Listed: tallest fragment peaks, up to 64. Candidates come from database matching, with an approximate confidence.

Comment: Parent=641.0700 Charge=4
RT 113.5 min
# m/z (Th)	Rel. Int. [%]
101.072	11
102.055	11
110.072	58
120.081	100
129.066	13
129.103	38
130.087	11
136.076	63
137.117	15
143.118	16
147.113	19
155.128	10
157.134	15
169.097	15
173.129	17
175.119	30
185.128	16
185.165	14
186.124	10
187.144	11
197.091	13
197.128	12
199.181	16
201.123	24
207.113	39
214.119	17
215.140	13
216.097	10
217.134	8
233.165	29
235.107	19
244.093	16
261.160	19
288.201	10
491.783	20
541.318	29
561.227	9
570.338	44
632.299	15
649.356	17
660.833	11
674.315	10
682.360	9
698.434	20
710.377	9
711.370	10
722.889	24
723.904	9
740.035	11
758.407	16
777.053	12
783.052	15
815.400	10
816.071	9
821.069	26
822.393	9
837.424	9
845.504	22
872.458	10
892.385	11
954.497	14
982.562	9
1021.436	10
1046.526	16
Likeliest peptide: VNESSHYDLAFTDVHFKPGQIR with an M+1 precursor (fairly confident, 90%)
Modifications: none
Theoretical neutral mass: 2559.2506 Da
Cleavages seen: 14 of 21
Source protein: Tripeptidyl-peptidase 2 (TPP2, P29144)
Taxon: Homo sapiens
Residues whose order the peaks leave open: S4-Y7, D8-L9, T12-D13, P18-Q20
Annotated peaks: y1 (175.119); y2 (288.201); y5 (570.338); y6 (698.434); y7 (845.504); y8 (982.562); y8++ (491.783); y9++ (541.318); y11++ (649.356); y12++ (722.889); y13++ (758.407); y15++ (872.458); y19+++ (740.035); y20+++ (783.052); y21+++ (821.069); b2 (214.119); b2-NH3 (197.091); a2 (186.124); internal-LA-CO (157.134); internal-LA (185.128); internal-NE-CO (216.097); internal-NE (244.093); imm(Q) (101.072); imm(E) (102.055); imm(H) (110.072); imm(F) (120.081); imm(Y) (136.076)

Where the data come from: The material is from Homo sapiens. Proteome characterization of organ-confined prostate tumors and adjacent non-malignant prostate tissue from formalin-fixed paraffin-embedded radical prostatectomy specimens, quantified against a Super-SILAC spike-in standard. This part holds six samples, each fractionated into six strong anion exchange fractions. Conditions of this sample: material: prostate tissue, FFPE radical prostatectomy; method: Super-SILAC spike-in standard, Q Exactive; extract: whole cell protein extract, FASP digest, SAX fractionation. Protease: trypsin. Frag. method: HCD.